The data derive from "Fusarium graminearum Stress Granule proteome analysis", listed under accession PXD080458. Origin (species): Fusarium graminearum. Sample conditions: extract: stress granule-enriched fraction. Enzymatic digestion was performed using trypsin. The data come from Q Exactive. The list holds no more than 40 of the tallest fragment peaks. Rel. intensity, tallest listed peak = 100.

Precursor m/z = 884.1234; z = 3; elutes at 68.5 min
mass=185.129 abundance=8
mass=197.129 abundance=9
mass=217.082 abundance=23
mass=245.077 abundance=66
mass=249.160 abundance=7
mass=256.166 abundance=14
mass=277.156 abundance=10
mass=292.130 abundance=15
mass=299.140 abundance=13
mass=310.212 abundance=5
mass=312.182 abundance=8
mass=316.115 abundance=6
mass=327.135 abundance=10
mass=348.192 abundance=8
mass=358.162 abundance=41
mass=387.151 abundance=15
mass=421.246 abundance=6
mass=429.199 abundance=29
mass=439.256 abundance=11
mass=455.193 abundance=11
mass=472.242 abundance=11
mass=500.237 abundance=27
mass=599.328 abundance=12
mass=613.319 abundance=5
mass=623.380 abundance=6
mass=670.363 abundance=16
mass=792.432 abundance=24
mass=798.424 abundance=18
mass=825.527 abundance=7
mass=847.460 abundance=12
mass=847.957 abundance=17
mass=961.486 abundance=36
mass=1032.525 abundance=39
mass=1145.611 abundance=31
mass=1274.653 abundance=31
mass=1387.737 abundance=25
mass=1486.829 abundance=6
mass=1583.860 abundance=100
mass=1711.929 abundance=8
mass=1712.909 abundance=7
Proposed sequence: DEIAAIYYQPVLELAYQASTVHR [almost certain, 99%]
Formula: C121H184N30O37; Monoisotopic mass: 2649.3439 Da; Mass error: +1.7 ppm; Bonds covered: 16 of 22; Protein match: biotin synthase (FGRAMPH1_01T00747, I1R9W4); Protein positions: 87-109; Order taken from the database: D1-E2, P10-V11, S19-V21, H22-R23
Fragment annotation:
mass=185.129 abundance=8 ion=IA internal
mass=197.129 abundance=9 ion=PV internal
mass=217.082 abundance=23 ion=a2
mass=245.077 abundance=66 ion=b2
mass=249.160 abundance=7 ion=IY-CO internal
mass=256.166 abundance=14 ion=IAA internal
mass=277.156 abundance=10 ion=IY internal
mass=292.130 abundance=15 ion=YQ internal
mass=299.140 abundance=13 ion=YY-CO internal
mass=310.212 abundance=5 ion=PVL internal
mass=312.182 abundance=8 ion=y2
mass=316.115 abundance=6 ion=?
mass=327.135 abundance=10 ion=YY internal
mass=348.192 abundance=8 ion=AIY internal
mass=358.162 abundance=41 ion=b3
mass=387.151 abundance=15 ion=?
mass=421.246 abundance=6 ion=?
mass=429.199 abundance=29 ion=b4
mass=439.256 abundance=11 ion=PVLE internal
mass=455.193 abundance=11 ion=YYQ internal
mass=472.242 abundance=11 ion=y8-H2O 2+
mass=500.237 abundance=27 ion=b5
mass=599.328 abundance=12 ion=y5
mass=613.319 abundance=5 ion=b6
mass=623.380 abundance=6 ion=PVLELA internal
mass=670.363 abundance=16 ion=y6
mass=792.432 abundance=24 ion=y14 2+
mass=798.424 abundance=18 ion=y7
mass=825.527 abundance=7 ion=?
mass=847.460 abundance=12 ion=y15-H2O 2+
mass=847.957 abundance=17 ion=y15-H2O 2+ isotope
mass=961.486 abundance=36 ion=y8
mass=1032.525 abundance=39 ion=y9
mass=1145.611 abundance=31 ion=y10
mass=1274.653 abundance=31 ion=y11
mass=1387.737 abundance=25 ion=y12
mass=1486.829 abundance=6 ion=?
mass=1583.860 abundance=100 ion=y14
mass=1711.929 abundance=8 ion=y15
mass=1712.909 abundance=7 ion=?